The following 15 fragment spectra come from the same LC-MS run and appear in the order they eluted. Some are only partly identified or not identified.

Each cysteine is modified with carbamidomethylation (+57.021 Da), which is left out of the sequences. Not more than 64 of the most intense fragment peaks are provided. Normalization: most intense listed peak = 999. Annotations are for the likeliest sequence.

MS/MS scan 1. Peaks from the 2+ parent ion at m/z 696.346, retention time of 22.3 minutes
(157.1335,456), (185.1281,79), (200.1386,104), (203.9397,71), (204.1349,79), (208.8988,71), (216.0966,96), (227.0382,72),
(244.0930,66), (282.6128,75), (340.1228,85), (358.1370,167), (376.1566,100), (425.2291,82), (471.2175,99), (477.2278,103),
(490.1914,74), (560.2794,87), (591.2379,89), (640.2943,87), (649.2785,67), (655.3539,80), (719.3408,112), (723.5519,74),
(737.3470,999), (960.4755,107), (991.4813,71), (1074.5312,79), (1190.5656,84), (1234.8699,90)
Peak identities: 477.23 [y4] | 640.29 [y5] | 737.35 [y6] | 185.13 [b2] | 655.35 [b6] | 719.34 [y6-18] | 157.13 [a2] | 216.10 [int. NT] | 244.09 [int. QD] | 358.14 [int. QDN] | 471.22 [int. IQDN] | 490.19 [int. PYDN] | 591.24 [int. PYDNT]
Call: AIQDNIPYDNTK, probability 0.75

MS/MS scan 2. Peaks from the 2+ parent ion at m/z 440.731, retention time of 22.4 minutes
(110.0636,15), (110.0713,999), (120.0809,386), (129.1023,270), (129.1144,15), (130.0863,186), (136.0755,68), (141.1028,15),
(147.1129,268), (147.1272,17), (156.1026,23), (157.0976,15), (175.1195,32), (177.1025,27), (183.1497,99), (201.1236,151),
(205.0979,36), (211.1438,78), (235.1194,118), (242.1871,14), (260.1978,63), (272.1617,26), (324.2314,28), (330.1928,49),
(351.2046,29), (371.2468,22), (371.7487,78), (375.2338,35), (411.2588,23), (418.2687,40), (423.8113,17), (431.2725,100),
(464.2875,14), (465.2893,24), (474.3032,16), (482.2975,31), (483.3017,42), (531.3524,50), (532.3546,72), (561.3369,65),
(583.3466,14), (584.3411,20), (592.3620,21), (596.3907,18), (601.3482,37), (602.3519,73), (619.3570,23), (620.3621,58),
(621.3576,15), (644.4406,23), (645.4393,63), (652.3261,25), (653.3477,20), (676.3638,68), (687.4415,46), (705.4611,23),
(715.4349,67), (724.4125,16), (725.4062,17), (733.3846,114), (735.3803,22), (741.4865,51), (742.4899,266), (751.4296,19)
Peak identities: 175.12 [y1] | 375.23 [y3] | 474.30 [y4] | 561.34 [y5] | 676.36 [y6] | 733.38 [y7] | 205.10 [b2] | 177.10 [a2] | 120.08 [Imm-F] | 129.11 [Imm-R]
Call: FGDSVSLR, probability 0.90

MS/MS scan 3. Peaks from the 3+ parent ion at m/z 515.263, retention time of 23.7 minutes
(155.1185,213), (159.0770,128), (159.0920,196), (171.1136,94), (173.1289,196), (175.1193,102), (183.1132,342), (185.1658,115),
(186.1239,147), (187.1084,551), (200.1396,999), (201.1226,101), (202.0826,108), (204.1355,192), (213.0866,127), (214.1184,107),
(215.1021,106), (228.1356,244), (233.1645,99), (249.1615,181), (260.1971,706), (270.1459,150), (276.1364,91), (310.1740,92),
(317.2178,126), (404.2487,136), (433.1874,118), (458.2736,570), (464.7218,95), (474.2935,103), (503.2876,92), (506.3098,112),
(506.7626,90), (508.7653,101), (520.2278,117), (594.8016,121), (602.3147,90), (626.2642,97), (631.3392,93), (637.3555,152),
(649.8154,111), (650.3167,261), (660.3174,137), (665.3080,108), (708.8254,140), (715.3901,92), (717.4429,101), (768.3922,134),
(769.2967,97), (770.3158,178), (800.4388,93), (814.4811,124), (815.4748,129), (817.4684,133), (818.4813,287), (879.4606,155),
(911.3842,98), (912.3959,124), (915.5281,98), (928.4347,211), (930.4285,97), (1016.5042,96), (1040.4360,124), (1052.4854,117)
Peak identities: 260.20 [y2] | 503.29 [y4] | 631.34 [y5] | 768.39 [y6] | 928.43 [y7] | 464.72 [y7^2+] | 594.80 [y9^2+] | 228.14 [b2] | 649.82 [y10-18^2+] | 650.32 [y10-17^2+] | 200.14 [a2]
Call: NIQFICHQNEIK, probability 0.99

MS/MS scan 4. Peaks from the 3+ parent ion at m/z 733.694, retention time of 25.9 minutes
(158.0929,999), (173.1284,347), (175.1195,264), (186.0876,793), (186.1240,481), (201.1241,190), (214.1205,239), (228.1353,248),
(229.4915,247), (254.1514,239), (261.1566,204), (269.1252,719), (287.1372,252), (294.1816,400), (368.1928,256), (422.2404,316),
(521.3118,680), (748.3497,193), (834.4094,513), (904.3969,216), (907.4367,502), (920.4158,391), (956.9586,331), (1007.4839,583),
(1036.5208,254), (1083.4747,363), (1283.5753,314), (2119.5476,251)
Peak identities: 294.18 [y2] | 422.24 [y3] | 521.31 [y4] | 261.16 [y4^2+] | 1036.52 [y9] | 907.44 [y15^2+] | 956.96 [y16^2+] | 1007.48 [y17^2+] | 186.09 [b2] | 287.14 [b3] | 920.42 [b8] | 834.41 [y14-17^2+] | 269.13 [b3-18] | 368.19 [b4-18] | 158.09 [a2] | 173.13 [int. TV-28] | 201.12 [int. TV] | 228.14 [int. VQ]
Call: NATVEQYNKDDESAIVQFK, probability 0.90

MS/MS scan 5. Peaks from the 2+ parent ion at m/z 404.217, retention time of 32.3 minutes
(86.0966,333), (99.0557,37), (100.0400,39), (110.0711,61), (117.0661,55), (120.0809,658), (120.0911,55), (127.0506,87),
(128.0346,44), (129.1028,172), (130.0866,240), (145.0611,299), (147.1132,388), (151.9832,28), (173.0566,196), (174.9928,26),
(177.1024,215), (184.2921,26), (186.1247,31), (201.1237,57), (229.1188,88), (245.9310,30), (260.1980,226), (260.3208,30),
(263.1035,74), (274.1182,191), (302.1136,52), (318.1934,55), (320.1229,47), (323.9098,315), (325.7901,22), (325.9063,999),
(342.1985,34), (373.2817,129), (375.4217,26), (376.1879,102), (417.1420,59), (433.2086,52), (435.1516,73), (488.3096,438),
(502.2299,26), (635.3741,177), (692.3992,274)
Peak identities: 147.11 [y1] | 260.20 [y2] | 373.28 [y3] | 488.31 [y4] | 635.37 [y5] | 318.19 [y5^2+] | 692.40 [y6] | 173.06 [b2] | 320.12 [b3] | 435.15 [b4] | 129.10 [y1-18] | 130.09 [y1-17] | 302.11 [b3-18] | 417.14 [b4-18] | 145.06 [a2] | 201.12 [int. DL-28] | 229.12 [int. DL] | 263.10 [int. FD] | 376.19 [int. FDL] | 433.21 [int. GFDL] | 86.10 [Imm-L/I] | 120.08 [Imm-F]
Call: N(+0.98)GFDLLK, probability 0.99

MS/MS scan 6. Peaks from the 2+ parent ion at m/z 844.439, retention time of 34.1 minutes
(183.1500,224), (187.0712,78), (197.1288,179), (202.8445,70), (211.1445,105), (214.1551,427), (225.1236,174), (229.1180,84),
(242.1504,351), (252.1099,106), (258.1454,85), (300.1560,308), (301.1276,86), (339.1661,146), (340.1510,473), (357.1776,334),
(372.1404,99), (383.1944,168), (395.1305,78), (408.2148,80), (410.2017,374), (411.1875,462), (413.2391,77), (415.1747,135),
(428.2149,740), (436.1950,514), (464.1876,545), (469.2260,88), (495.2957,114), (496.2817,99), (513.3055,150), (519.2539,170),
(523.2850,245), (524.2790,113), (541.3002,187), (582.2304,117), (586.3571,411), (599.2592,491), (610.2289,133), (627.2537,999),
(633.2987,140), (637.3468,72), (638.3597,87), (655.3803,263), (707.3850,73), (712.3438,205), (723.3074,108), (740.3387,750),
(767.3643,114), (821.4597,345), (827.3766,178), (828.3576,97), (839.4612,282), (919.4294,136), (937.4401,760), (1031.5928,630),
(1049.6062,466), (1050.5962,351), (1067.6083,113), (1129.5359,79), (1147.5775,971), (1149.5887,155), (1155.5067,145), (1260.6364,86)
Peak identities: 586.36 [y5] | 937.44 [y8] | 469.23 [y8^2+] | 1147.58 [y10] | 242.15 [b2] | 357.18 [b3] | 428.21 [b4] | 541.30 [b5] | 258.15 [y2-17] | 655.38 [y6-98] | 839.46 [y8-98] | 919.43 [y8-18] | 1049.61 [y10-98] | 225.12 [b2-17] | 339.17 [b3-18] | 340.15 [b3-17] | 410.20 [b4-18] | 411.19 [b4-17] | 523.29 [b5-18] | 214.16 [a2] | 513.31 [a5] | 183.15 [int. LP-28] | 187.07 [int. DA] | 211.14 [int. LP] | 229.12 [int. LD] | 300.16 [int. LDA] | 413.24 [int. LDAL]
Call: QLDALPIPSS(+79.97)PTLQK, probability 0.95

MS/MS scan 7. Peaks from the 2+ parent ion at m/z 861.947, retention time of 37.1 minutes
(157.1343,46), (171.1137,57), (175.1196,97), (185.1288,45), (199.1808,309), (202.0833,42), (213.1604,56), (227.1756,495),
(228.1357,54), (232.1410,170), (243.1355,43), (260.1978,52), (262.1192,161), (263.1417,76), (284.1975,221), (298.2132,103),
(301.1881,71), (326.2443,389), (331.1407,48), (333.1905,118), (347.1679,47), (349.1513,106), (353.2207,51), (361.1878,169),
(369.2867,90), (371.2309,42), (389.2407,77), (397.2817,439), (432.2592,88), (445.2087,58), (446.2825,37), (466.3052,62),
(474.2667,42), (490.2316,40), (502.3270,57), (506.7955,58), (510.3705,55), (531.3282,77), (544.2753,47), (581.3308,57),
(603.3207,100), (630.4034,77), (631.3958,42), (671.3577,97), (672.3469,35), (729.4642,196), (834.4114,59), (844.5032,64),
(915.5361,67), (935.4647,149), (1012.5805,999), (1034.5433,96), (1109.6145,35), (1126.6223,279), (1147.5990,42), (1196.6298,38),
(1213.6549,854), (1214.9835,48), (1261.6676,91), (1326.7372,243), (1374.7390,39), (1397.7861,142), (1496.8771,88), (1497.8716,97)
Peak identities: 175.12 [y1] | 232.14 [y2] | 347.17 [y3] | 671.36 [y6] | 834.41 [y7] | 935.46 [y8] | 1034.54 [y9] | 1147.60 [y10] | 1261.67 [y11] | 1374.74 [y12] | 202.08 [b2] | 349.15 [b3] | 331.14 [b3-18] | 445.21 [b4-17] | 672.35 [b6-17]
Call: NSFINLVTYPNIN(+0.98)GR, probability 0.90

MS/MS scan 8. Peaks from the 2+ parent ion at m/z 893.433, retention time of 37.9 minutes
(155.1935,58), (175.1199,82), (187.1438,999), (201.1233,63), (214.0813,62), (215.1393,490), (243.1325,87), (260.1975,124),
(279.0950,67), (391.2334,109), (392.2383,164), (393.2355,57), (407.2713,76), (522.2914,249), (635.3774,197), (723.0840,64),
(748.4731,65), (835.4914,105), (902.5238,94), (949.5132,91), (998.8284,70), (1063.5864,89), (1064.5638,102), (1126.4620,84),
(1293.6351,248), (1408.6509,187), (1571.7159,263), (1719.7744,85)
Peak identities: 260.20 [y2] | 407.27 [y3] | 522.29 [y4] | 635.38 [y5] | 748.47 [y6] | 835.49 [y7] | 1064.56 [y9] | 1293.64 [y11] | 1408.65 [y12] | 1571.72 [y13] | 215.14 [b2] | 187.14 [a2] | 201.12 [int. SL]
Call: TIYDNDNN(+0.98)SLIDFIK, probability 0.45; else TIYDNDN(+0.98)NSLIDFIK, probability 0.30; else TIYDN(+0.98)DNNSLIDFIK, probability 0.20
The doubt is over which residue is modified.

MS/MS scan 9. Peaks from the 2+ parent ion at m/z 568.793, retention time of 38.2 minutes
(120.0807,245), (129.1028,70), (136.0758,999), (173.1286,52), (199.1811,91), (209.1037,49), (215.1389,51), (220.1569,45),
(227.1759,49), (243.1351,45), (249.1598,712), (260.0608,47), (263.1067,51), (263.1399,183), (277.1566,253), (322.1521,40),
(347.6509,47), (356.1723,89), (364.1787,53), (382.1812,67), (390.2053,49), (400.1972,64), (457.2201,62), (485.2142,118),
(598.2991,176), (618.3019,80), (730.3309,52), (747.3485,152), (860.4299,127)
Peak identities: 263.14 [y2] | 400.20 [y3] | 618.30 [y5] | 747.35 [y6] | 860.43 [y7] | 277.16 [b2] | 249.16 [a2] | 199.18 [int. LI-28] | 209.10 [int. AH] | 215.14 [int. IE-28] | 227.18 [int. LI] | 243.14 [int. IE] | 356.17 [int. FAH] | 390.21 [int. IEF] | 485.21 [int. EFAH] | 120.08 [Imm-F] | 136.08 [Imm-Y]
Call: YLIEFAHPF, probability 0.99

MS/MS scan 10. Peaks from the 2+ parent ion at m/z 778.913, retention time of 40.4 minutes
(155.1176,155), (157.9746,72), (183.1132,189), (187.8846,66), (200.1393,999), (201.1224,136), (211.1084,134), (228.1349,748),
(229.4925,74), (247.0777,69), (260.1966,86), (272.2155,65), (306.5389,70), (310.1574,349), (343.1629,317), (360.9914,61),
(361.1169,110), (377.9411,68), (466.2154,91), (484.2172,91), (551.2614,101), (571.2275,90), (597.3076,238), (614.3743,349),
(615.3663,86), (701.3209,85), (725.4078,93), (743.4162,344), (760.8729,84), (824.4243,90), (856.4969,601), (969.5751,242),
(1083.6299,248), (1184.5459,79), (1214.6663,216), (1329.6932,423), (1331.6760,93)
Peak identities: 260.20 [y2] | 614.37 [y3] | 743.42 [y4] | 856.50 [y5] | 969.58 [y6] | 1083.63 [y7] | 1214.67 [y8] | 1329.69 [y9] | 228.13 [b2] | 343.16 [b3] | 701.32 [b6] | 725.41 [y4-18] | 211.11 [b2-17] | 571.23 [b5-17] | 200.14 [a2] | 361.12 [int. DMN] | 597.31 [int. LEK(+226.08)]
Call: NLDMNLLEK(+226.08)IK, probability 0.90

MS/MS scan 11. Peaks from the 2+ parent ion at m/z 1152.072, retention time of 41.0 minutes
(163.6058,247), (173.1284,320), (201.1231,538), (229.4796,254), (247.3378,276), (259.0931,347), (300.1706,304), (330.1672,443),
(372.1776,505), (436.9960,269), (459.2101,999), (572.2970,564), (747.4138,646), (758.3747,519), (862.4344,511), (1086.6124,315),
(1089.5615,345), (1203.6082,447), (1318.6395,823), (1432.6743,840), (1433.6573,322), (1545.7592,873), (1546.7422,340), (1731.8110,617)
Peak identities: 747.41 [y6] | 862.43 [y7] | 1089.56 [y9] | 1203.61 [y10] | 1318.64 [y11] | 1432.67 [y12] | 1545.76 [y13] | 201.12 [b2] | 330.17 [b3] | 459.21 [b4] | 572.30 [b5] | 758.37 [b6] | 173.13 [a2] | 259.09 [int. EE] | 300.17 [int. LW] | 372.18 [int. LEE]
Call: SLEELWLNN(+0.98)NNIDNLEMIK, probability 0.90; else SLEELWLNNN(+0.98)NIDNLEMIK, probability 0.05
The doubt is over which residue is modified.

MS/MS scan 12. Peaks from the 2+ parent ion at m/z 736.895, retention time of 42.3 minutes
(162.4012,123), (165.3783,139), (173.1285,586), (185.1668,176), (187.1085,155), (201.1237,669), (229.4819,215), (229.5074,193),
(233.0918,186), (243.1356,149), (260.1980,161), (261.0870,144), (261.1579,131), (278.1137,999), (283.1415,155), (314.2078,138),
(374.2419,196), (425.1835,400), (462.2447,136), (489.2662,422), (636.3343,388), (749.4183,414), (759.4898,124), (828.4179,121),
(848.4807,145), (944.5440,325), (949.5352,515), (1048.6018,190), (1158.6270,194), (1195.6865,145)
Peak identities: 260.20 [y2] | 374.24 [y3] | 489.27 [y4] | 636.33 [y5] | 749.42 [y6] | 848.48 [y7] | 949.54 [y8] | 1048.60 [y9] | 278.11 [b2] | 425.18 [b3] | 261.09 [b2-17] | 173.13 [int. VT-28] | 201.12 [int. VT] | 261.16 [int. LF] | 314.21 [int. TVL]
Call: YNFVTVLFN(+0.98)NLK, probability 0.85; else YNFVTVLFNN(+0.98)LK, probability 0.15
The doubt is over which residue is modified.

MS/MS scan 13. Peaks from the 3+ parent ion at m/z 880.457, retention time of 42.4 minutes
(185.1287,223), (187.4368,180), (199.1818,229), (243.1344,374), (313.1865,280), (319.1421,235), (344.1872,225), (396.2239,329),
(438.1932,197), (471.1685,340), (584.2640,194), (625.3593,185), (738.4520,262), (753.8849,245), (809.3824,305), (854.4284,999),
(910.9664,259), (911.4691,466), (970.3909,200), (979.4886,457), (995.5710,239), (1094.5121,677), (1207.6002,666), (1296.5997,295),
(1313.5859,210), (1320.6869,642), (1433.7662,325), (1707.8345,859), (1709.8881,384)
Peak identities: 625.36 [y5] | 738.45 [y6] | 1707.83 [y14] | 854.43 [y14^2+] | 910.97 [y15^2+] | 185.13 [b2] | 313.19 [b3] | 396.22 [b4-18] | 471.17 [int. PEDE] | 911.47 [y15^2+ 13C]
Call: IAQTIEYLPEDEIEEQLEHVIK, probability 0.90

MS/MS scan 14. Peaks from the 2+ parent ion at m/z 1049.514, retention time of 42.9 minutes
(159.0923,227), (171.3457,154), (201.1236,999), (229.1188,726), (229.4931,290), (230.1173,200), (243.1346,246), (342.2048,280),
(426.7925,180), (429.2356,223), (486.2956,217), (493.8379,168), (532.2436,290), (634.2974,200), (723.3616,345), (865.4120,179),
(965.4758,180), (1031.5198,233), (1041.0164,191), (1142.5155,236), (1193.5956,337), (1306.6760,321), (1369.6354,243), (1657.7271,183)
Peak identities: 532.24 [y4] | 865.41 [y7] | 1142.52 [y9] | 1369.64 [y11] | 229.12 [b2] | 342.20 [b3] | 429.24 [b4] | 201.12 [a2] | 159.09 [Imm-W]
Call: DIISWNNLNYSVFHYVN, probability 0.90

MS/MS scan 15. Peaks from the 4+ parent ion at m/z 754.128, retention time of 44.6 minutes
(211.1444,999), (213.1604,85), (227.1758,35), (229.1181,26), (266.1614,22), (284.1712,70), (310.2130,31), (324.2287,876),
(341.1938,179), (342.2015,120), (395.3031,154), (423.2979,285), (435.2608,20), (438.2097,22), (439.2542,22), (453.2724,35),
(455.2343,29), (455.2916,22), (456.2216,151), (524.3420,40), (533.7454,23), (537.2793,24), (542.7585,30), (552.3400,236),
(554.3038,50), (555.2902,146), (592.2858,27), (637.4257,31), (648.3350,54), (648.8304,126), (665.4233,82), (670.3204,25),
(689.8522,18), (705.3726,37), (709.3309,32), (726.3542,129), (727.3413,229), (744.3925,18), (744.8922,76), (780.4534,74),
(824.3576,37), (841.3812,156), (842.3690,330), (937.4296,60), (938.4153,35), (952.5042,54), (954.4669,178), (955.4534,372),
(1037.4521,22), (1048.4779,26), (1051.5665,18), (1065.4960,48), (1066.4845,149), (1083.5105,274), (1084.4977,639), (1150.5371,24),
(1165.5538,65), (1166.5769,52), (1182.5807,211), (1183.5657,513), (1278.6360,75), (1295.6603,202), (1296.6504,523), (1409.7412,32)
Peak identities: 1084.50 [y7] | 542.76 [y7^2+] | 1183.57 [y8] | 592.29 [y8^2+] | 1296.65 [y9] | 648.83 [y9^2+] | 1409.74 [y10] | 705.37 [y10^2+] | 1066.48 [y7-18] | 533.75 [y7-18^2+] | 1165.55 [y8-18] | 1278.64 [y9-18] | 670.32 [b12-17^2+]
Call: ELSLSPGCWARVSCLLVYYKEYYR isolated at M+1, probability 0.60

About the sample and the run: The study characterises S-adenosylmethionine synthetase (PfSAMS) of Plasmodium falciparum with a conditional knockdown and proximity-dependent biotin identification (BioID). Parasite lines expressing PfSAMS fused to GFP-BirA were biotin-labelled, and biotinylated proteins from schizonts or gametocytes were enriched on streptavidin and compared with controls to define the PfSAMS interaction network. The sample: organism: Plasmodium falciparum; strain: NF54; extract: streptavidin pull-down of biotinylated proteins; method: nanoLC-MS/MS Orbitrap Exploris 480 DDA positive mode. Enzymatic digestion was performed using trypsin. Which fragmentation method? HCD.